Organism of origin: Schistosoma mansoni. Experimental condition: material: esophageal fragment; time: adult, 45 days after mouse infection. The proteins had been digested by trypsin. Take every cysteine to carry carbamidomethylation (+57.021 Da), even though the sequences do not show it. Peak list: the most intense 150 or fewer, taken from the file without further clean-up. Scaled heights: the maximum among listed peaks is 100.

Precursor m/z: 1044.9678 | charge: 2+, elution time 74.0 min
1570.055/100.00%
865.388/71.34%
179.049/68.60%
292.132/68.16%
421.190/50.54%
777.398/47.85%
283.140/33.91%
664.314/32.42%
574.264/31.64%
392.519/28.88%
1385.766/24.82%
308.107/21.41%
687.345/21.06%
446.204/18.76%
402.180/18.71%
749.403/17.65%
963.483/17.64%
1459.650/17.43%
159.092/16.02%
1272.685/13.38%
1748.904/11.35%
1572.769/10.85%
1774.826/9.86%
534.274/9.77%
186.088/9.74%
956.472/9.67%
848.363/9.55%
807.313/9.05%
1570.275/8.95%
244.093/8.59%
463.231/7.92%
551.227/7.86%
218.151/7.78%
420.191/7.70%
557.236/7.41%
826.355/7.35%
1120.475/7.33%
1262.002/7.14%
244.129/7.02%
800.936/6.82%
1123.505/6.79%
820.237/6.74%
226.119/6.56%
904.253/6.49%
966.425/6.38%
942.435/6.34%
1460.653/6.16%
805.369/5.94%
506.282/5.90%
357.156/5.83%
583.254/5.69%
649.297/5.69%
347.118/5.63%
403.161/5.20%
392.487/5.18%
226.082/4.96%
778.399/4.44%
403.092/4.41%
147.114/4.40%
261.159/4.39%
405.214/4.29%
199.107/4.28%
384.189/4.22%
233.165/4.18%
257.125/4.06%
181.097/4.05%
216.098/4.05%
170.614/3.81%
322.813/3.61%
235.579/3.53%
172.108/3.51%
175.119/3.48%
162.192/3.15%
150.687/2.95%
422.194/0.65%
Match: DKCFLIWCTPGQYQLC, 0.99
PTMs: only the fixed ones
Calculated monoisotopic mass: 2087.9267 Da
Precursor error: -2.7 ppm
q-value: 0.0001
From protein: Tegumental antigen (SmTAL11, G4VA28)
Organism: Schistosoma mansoni
Stretches of unproven order: D1-K2, C3-F4, P10-Q12
Annotated peaks:
W immonium: 159.092
y1+: 179.049
b2-H2O+: 226.119
b2+: 244.129
int PGQ: 283.140
y2+: 292.132
int TPGQ: 384.189
y3-H2O+: 402.180
y3-NH3+: 403.161
int YQL: 405.214
y3+: 420.191
int CFL: 421.190
int CFL 13C: 422.194
int PGQY: 446.204
int CFLI: 534.274
b4+: 551.227
int PGQYQ: 574.264
y4+: 583.254
b5+: 664.314
int PGQYQL: 687.345
a6+: 749.403
b6+: 777.398
b6+ 13C: 778.399
y7-NH3+: 848.363
y7+: 865.388
b7+: 963.483
y8+: 966.425
b8+: 1123.505